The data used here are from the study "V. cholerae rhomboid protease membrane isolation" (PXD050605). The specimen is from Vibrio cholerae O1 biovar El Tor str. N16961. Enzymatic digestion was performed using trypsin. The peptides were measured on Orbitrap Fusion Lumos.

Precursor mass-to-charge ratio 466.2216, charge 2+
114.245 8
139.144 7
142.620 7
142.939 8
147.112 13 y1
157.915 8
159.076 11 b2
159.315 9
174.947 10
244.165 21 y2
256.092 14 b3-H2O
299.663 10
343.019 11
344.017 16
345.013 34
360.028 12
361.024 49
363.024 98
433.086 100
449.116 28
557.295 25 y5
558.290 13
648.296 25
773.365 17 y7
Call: GTDTPSEPK (confidence 99%)
Mods: none
Elemental formula: C38H62N10O17
Precursor error: -0.9 ppm
Matched intensity: 18%
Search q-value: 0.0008
Source protein: DUF2897 domain-containing protein (VC_2154, Q9KQ50)
Position in protein: 63-71
Residues whose order the peaks leave open: G1-T2, D3-T4, P5-E7